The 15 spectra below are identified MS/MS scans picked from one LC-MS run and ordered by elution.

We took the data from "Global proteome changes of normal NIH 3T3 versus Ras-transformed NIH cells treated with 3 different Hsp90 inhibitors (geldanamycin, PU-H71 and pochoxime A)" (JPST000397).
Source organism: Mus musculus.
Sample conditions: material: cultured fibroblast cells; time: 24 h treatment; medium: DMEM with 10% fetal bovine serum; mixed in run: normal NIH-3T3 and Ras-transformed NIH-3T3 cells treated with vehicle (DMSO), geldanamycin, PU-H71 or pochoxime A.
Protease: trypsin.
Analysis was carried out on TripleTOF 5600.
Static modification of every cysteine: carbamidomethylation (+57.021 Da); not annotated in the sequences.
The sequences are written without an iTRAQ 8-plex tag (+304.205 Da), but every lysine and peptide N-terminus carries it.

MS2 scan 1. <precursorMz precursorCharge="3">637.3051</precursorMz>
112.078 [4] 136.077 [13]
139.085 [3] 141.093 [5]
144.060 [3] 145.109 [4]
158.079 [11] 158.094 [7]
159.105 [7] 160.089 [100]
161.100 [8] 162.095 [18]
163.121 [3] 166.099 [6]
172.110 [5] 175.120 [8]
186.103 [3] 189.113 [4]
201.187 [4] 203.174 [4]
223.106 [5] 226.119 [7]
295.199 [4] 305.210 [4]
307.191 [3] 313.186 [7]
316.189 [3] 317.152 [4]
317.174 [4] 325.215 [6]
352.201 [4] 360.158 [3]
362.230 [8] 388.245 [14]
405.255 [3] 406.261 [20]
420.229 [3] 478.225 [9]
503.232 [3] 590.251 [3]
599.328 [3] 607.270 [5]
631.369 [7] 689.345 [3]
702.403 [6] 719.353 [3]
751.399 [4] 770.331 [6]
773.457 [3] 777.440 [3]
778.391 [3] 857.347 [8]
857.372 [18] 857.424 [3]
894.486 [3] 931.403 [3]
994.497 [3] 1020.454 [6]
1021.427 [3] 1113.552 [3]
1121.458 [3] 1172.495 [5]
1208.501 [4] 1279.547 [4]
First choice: TPQASTYSYETSDR
Reliability: 99%
Close rivals: none
Organism: Mus musculus
Fragment matches: 136.077 [imm. Y], 158.094 [y1-NH3], 175.120 [y1], 305.210 [cleaved tag], 360.158 [y3-NH3], 406.261 [b1], 478.225 [y4], 590.251 [y5-NH3], 607.270 [y5], 631.369 [b3], 702.403 [b4], 770.331 [y6], 857.372 [y7], 1121.458 [y9], 1208.501 [y10], 1279.547 [y11]

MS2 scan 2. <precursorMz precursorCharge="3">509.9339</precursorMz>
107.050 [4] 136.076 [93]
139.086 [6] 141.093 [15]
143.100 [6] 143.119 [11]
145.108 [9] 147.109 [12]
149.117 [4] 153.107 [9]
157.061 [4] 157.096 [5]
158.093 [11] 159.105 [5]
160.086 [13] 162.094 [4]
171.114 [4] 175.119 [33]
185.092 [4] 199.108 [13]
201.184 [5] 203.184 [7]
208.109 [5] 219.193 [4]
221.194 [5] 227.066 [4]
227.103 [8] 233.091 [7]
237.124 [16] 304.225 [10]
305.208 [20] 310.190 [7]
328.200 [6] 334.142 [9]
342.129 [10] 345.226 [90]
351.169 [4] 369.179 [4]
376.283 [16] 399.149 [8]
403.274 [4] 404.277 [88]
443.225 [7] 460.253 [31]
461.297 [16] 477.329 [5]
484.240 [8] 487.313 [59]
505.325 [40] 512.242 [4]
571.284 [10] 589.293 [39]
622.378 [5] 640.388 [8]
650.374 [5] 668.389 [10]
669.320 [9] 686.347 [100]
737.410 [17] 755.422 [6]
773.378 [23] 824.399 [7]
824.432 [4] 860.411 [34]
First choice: VTYSSPEDGIR
Reliability: 99%
Close rivals: none
Fragment matches: 136.076 [imm. Y], 143.119 [internal-GI-CO], 157.096 [internal-SP-CO], 158.093 [y1-NH3], 171.114 [internal-GI], 175.119 [y1], 185.092 [internal-SP], 199.108 [internal-PE-CO], 227.103 [internal-PE], 328.200 [y3-NH3], 342.129 [internal-PED], 345.226 [y3], 376.283 [a1], 399.149 [internal-PEDG], 404.277 [b1], 443.225 [y4-NH3], 460.253 [y4], 477.329 [a2], 487.313 [b2-H2O], 505.325 [b2], 512.242 [y9++], 571.284 [y5-H2O], 589.293 [y5], 640.388 [a3], 650.374 [b3-H2O], 668.389 [b3], 669.320 [y6-NH3], 686.347 [y6], 737.410 [b4-H2O], 755.422 [b4], 773.378 [y7], 824.432 [b5-H2O], 860.411 [y8]

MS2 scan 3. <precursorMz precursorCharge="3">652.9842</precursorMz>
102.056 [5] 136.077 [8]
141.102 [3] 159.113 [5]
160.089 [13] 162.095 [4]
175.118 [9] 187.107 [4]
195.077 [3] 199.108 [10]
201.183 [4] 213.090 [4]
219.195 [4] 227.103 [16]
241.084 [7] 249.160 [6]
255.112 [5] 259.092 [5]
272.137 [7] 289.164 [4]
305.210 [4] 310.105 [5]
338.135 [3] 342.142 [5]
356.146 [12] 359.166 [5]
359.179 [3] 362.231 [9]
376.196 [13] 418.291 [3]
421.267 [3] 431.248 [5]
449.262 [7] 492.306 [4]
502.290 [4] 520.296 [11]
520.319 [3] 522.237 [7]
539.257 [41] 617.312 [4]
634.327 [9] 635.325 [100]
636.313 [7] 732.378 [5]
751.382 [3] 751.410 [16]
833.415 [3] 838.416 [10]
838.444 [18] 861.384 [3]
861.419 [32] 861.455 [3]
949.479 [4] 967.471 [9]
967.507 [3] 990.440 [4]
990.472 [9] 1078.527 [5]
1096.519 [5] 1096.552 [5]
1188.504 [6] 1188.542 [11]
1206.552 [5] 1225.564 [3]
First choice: GSADPEEESVLYSNR
Reliability: 99%
Close rivals: none
Organism: Mus musculus
Fragment matches: 136.077 [imm. Y], 159.113 [internal-SV-CO], 175.118 [y1], 187.107 [internal-SV], 199.108 [internal-PE-CO], 227.103 [internal-PE], 259.092 [internal-EE], 272.137 [y2-NH3], 289.164 [y2], 305.210 [cleaved tag], 338.135 [internal-PEE-H2O], 356.146 [internal-PEE], 359.166 [y3-NH3], 362.231 [b1], 376.196 [y3], 421.267 [a2], 431.248 [b2-H2O], 449.262 [b2], 492.306 [a3], 502.290 [b3-H2O], 520.296 [b3], 522.237 [y4-NH3], 539.257 [y4], 617.312 [b4-H2O], 634.327 [y5-H2O], 635.325 [b4], 732.378 [b5], 751.410 [y6], 838.444 [y7], 861.419 [b6], 949.479 [y8-H2O], 967.471 [y8], 990.472 [b7], 1078.527 [y9-H2O], 1096.519 [y9], 1188.542 [b9-H2O], 1206.552 [b9], 1225.564 [y10]

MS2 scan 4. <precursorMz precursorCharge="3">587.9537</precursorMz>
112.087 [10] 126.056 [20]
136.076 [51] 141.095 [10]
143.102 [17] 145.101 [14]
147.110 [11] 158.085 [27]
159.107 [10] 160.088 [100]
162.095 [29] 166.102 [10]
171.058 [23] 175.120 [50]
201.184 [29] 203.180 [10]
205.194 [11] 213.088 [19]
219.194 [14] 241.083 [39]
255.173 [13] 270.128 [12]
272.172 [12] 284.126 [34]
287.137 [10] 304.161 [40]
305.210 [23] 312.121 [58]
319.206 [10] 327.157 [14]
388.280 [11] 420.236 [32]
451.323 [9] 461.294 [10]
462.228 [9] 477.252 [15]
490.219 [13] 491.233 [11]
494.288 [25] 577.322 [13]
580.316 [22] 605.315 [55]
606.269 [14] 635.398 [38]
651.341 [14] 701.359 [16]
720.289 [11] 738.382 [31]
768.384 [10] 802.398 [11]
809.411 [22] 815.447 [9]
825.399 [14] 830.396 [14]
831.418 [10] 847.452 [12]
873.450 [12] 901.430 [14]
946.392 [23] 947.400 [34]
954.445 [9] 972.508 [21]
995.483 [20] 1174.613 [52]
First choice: NGQYGEASALYER
Reliability: 90%
Close rivals: none
Organism: Mus musculus
Fragment matches: 112.087 [imm. R-NH3], 136.076 [imm. Y], 175.120 [y1], 287.137 [y2-NH3], 304.161 [y2], 580.316 [y4], 651.341 [y5], 738.382 [y6], 809.411 [y7], 995.483 [y9]

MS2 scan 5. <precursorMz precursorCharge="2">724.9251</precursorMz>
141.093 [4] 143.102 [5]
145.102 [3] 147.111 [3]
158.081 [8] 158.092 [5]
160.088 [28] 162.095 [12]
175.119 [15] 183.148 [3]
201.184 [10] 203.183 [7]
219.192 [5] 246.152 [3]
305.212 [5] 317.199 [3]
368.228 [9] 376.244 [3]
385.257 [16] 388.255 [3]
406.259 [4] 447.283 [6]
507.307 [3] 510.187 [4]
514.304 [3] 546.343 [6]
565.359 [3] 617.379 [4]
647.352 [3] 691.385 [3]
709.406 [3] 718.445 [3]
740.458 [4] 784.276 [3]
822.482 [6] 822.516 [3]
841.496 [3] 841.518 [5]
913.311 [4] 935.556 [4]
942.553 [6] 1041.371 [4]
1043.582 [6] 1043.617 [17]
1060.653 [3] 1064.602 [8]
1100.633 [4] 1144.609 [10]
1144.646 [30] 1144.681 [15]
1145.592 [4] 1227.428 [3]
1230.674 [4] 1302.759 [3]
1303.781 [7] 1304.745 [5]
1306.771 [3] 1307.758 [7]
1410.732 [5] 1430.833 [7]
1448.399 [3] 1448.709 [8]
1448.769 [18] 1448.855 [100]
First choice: TTTTLIEPIR
Reliability: 90%
Close rivals: none
Organism: Mus musculus
Fragment matches: 158.092 [y1-NH3], 175.119 [y1], 305.212 [cleaved tag], 368.228 [y3-NH3], 385.257 [y3], 406.259 [b1], 507.307 [b2], 514.304 [y4], 691.385 [b4-H2O], 709.406 [b4], 740.458 [y6], 822.482 [b5], 841.518 [y7], 935.556 [b6], 942.553 [y8], 1043.617 [y9], 1064.602 [b7], 1448.855 [precursor]

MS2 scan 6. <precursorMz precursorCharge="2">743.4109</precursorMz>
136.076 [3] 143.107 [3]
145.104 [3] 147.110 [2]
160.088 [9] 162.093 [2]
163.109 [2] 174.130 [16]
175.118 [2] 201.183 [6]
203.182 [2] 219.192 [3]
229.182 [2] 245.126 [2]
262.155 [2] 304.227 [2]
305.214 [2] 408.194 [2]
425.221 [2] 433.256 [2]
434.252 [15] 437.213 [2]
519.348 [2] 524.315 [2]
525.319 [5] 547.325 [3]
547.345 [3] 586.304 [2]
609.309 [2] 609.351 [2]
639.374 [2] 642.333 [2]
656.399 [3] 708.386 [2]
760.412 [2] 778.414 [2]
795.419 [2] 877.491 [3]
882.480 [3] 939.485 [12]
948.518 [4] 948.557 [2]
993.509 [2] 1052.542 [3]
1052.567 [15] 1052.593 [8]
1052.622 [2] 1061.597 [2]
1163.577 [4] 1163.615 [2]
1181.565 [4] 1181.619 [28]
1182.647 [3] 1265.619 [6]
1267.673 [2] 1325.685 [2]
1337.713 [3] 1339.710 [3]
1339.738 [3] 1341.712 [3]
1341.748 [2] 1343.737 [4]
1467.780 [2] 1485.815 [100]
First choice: ELGSSVALYSR
Reliability: 99%
Close rivals: none
Organism: Mus musculus
Fragment matches: 136.076 [imm. Y], 175.118 [y1], 245.126 [y2-NH3], 262.155 [y2], 305.214 [cleaved tag], 408.194 [y3-NH3], 425.221 [y3], 434.252 [b1], 519.348 [a2], 547.345 [b2], 760.412 [b5-H2O], 778.414 [b5], 877.491 [b6], 882.480 [y8], 939.485 [y9], 948.518 [b7], 1052.567 [y10], 1061.597 [b8], 1485.815 [precursor]

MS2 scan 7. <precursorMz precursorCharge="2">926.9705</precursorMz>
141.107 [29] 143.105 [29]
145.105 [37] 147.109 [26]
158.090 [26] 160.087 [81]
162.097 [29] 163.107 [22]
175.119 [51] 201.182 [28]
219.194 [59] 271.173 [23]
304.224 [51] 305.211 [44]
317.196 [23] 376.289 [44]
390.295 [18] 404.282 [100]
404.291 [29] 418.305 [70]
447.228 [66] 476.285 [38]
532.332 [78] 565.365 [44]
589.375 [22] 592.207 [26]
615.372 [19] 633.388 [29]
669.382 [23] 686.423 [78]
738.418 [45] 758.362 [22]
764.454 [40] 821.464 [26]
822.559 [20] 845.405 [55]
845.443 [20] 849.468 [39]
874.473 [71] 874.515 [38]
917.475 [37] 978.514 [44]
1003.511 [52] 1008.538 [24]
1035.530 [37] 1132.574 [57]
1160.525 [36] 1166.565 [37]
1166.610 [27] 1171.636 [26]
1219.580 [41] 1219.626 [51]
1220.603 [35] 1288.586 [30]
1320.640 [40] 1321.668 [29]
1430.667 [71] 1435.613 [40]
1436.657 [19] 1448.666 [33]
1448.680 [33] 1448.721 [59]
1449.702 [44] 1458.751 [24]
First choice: LFQAEDSPVDSQGR
Reliability: 99%
Close rivals: none
Organism: Mus musculus
Fragment matches: 158.090 [y1-NH3], 175.119 [y1], 305.211 [cleaved tag], 390.295 [a1], 418.305 [b1], 447.228 [y4], 565.365 [b2], 764.454 [b4], 845.405 [y8], 1008.538 [b6], 1160.525 [y11], 1288.586 [y12]

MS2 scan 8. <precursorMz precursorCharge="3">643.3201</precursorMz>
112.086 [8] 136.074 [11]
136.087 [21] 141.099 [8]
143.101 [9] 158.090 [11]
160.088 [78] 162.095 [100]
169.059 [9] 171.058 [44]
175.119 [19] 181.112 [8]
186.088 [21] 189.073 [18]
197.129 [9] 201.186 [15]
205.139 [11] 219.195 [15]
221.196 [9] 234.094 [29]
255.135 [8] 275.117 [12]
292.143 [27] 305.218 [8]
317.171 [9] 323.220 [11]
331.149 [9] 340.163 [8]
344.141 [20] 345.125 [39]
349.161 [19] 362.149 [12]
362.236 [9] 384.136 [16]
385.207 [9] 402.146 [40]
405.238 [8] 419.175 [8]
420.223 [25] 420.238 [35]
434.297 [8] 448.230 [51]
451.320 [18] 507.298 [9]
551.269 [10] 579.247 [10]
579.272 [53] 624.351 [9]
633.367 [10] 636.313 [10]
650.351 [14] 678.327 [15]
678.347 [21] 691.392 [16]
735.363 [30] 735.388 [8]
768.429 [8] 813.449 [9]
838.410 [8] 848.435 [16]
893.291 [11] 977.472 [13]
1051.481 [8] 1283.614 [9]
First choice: GTLDPYESQEVMVR
Reliability: 90%
Close rivals: none
Organism: Mus musculus
Fragment matches: 112.086 [imm. R-NH3], 136.074 [imm. Y], 158.090 [y1-NH3], 175.119 [y1], 317.171 [y5++], 362.236 [b1], 691.392 [b4], 848.435 [y7], 977.472 [y8]

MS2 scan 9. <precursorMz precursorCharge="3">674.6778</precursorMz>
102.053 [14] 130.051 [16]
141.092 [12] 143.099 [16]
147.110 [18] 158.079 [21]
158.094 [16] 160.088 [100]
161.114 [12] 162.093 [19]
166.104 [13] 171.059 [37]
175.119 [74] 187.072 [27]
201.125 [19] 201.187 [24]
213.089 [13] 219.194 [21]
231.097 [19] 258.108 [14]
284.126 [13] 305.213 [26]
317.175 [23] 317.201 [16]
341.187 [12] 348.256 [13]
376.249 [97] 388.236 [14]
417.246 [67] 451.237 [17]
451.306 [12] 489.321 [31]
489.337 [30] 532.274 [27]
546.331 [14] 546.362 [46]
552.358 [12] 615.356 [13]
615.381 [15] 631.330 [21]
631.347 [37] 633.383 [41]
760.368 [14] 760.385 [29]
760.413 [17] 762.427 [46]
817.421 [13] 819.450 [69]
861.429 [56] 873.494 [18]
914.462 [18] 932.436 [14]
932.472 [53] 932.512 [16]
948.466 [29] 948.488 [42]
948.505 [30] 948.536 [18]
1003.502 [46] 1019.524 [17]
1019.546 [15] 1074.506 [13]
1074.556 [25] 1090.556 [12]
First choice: ALGSEGEAAATEVDLER
Reliability: 99%
Close rivals: none
Organism: Mus musculus
Fragment matches: 158.094 [y1-NH3], 175.119 [y1], 187.072 [internal-EG], 213.089 [internal-TE-H2O], 231.097 [internal-TE], 258.108 [internal-GEA], 305.213 [cleaved tag], 348.256 [a1], 376.249 [b1], 417.246 [y3], 489.337 [b2], 532.274 [y4], 546.362 [b3], 615.381 [b4-H2O], 631.347 [y5], 633.383 [b4], 760.385 [y6], 762.427 [b5], 819.450 [b6], 861.429 [y7], 914.462 [y8-H2O], 932.472 [y8], 948.488 [b7], 1003.502 [y9], 1019.524 [b8], 1074.556 [y10], 1090.556 [b9]

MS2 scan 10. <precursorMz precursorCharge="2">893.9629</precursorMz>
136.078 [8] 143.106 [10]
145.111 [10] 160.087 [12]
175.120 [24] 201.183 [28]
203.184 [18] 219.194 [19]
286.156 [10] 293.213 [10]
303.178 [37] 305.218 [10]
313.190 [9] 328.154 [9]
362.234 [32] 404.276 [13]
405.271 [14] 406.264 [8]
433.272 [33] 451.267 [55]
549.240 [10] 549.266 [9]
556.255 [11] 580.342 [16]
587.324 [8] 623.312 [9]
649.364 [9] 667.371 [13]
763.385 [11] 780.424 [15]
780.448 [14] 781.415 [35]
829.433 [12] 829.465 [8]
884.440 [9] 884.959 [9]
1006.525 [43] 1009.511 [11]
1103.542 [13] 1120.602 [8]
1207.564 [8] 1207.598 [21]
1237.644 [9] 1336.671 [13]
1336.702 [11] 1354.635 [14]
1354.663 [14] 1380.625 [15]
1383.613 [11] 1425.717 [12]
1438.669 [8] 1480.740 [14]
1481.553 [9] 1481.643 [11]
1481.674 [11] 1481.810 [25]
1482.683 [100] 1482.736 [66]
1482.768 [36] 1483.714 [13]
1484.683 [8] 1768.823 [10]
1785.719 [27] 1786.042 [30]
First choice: GAFSNPETLDLYR
Reliability: 99%
Close rivals: none
Organism: Mus musculus
Fragment matches: 136.078 [imm. Y], 175.120 [y1], 362.234 [b1], 405.271 [a2], 433.272 [b2], 451.267 [y3], 549.266 [y4-NH3], 580.342 [b3], 649.364 [b4-H2O], 667.371 [b4], 780.424 [y6], 781.415 [b5], 884.959 [precursor-H2O++], 1006.525 [y8], 1103.542 [y9-NH3], 1207.598 [y10], 1336.671 [b10], 1354.663 [y11], 1425.717 [y12]

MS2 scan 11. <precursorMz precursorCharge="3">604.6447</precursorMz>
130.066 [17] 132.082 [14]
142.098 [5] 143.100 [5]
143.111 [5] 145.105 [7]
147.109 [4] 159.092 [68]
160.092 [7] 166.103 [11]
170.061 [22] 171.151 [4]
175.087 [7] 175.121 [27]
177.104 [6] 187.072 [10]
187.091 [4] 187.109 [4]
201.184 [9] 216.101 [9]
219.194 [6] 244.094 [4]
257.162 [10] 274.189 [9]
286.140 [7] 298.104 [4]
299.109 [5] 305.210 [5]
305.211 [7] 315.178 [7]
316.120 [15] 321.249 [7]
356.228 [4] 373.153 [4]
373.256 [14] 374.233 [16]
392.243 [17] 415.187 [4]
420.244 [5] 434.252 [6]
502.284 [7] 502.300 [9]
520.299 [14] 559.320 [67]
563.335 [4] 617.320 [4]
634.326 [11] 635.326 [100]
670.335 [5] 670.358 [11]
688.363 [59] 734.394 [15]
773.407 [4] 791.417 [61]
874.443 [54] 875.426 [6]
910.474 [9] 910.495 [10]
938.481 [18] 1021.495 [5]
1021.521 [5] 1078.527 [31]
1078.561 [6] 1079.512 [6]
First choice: SQDVGFWEGEVVR
Reliability: 99%
Close rivals: none
Organism: Mus musculus
Fragment matches: 159.092 [imm. W], 175.121 [y1], 187.072 [internal-EG], 244.094 [internal-QD], 257.162 [y2-NH3], 274.189 [y2], 286.140 [internal-GEV], 305.211 [cleaved tag], 356.228 [y3-NH3], 373.153 [internal-WEG], 373.256 [y3], 392.243 [b1], 502.300 [y4], 520.299 [b2], 559.320 [y5], 617.320 [b3-H2O], 635.326 [b3], 670.358 [y6-H2O], 688.363 [y6], 734.394 [b4], 773.407 [b5-H2O], 791.417 [b5], 874.443 [y7], 910.495 [a6], 938.481 [b6], 1021.521 [y8], 1078.527 [y9]

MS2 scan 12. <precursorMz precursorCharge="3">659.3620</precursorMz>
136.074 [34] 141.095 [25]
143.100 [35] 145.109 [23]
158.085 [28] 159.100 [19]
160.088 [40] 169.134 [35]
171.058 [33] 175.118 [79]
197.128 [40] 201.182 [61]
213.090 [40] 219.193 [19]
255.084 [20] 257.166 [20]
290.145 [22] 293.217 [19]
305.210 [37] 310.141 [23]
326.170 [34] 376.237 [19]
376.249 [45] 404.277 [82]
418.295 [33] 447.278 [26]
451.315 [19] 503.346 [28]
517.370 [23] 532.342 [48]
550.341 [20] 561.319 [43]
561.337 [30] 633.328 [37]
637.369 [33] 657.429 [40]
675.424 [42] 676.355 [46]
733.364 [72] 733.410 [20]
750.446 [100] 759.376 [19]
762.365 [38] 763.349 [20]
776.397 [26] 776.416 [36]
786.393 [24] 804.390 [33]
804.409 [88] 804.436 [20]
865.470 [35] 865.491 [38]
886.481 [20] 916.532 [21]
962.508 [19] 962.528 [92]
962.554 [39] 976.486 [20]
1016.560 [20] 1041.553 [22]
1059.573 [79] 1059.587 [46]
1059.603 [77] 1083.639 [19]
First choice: VLGTPVETIELTEDR
Reliability: 99%
Close rivals: none
Organism: Mus musculus
Fragment matches: 175.118 [y1], 290.145 [y2], 305.210 [cleaved tag], 404.277 [b1], 517.370 [b2], 633.328 [y5], 657.429 [b4-H2O], 675.424 [b4], 762.365 [y6], 976.486 [y8], 1083.639 [b8-H2O]

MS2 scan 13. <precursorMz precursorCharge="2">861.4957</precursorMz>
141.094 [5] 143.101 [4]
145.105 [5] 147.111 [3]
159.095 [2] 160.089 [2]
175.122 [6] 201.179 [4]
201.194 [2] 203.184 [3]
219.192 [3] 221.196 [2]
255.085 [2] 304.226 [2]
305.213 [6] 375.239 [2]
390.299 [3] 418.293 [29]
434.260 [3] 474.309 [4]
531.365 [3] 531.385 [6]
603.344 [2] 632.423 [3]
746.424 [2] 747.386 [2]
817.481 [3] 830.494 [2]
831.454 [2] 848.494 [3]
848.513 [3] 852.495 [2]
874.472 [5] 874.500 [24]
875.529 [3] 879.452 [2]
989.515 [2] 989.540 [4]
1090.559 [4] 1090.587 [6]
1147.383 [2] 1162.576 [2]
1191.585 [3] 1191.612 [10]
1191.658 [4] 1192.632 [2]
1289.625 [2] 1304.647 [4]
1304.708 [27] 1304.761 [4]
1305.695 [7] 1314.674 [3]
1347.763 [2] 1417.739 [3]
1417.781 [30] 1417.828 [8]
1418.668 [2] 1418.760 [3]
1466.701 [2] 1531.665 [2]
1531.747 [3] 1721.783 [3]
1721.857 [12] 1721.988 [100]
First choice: ILTTDGLTEVISR
Reliability: 99%
Close rivals: none
Organism: Mus musculus
Fragment matches: 175.122 [y1], 305.213 [cleaved tag], 375.239 [y3], 390.299 [a1], 418.293 [b1], 474.309 [y4], 531.385 [b2], 603.344 [y5], 632.423 [b3], 817.481 [y7], 830.494 [b5-H2O], 848.494 [b5], 852.495 [precursor-H2O++], 874.500 [y8], 989.515 [y9], 1090.587 [y10], 1191.612 [y11], 1304.708 [y12], 1347.763 [b10], 1721.988 [precursor]

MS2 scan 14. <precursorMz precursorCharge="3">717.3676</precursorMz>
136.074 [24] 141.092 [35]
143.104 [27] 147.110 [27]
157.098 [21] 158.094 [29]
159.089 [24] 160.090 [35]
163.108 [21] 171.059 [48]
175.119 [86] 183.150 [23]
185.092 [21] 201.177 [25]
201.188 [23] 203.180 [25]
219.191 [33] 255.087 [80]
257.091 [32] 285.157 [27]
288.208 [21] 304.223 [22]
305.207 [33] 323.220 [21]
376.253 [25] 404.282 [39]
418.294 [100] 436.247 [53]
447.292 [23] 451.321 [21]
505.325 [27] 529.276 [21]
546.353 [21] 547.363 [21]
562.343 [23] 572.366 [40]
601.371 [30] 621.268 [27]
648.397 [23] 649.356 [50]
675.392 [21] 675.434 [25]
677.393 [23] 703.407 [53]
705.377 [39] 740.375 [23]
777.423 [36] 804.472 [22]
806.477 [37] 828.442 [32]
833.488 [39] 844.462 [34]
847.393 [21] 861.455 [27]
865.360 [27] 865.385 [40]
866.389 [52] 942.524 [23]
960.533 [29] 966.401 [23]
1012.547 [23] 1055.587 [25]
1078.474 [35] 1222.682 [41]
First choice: LPGMIGSLPDPFGEEMR
Reliability: 90%
Close rivals: none
Organism: Mus musculus
Fragment matches: 158.094 [y1-NH3], 175.119 [y1], 418.294 [b1], 572.366 [b3], 621.268 [y5], 703.407 [b4], 847.393 [y7-H2O], 865.385 [y7], 942.524 [b7-H2O], 960.533 [b7]

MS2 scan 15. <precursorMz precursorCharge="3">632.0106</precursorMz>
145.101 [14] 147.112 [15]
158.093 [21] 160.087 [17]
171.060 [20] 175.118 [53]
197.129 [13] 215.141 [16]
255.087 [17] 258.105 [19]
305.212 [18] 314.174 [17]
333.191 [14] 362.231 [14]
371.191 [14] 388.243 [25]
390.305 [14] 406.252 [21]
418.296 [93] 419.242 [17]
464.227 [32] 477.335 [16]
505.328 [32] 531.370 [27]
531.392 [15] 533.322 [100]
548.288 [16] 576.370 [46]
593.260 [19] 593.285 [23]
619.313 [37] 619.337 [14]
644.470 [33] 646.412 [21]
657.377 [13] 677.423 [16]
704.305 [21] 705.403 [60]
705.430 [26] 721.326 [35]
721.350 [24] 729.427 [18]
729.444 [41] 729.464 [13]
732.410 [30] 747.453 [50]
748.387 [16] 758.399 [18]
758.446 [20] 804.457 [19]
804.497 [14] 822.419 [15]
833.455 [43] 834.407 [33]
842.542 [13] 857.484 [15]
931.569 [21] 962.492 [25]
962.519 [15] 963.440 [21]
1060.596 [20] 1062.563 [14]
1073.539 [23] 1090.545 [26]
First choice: LDLTLAELQEMASR
Reliability: 85%
Close rivals: TVAEVQETLAEMIR [15%]
Fragment matches, assuming the first: 158.093 [y1-NH3], 175.118 [y1], 305.212 [cleaved tag], 333.191 [y3], 371.191 [internal-ELQ], 390.305 [a1], 418.296 [b1], 464.227 [y4], 505.328 [a2], 533.322 [b2], 593.260 [y5], 646.412 [b3], 704.305 [y6-NH3], 721.326 [y6], 729.444 [b4-H2O], 747.453 [b4], 834.407 [y7], 842.542 [b5-H2O], 931.569 [b6], 963.440 [y8]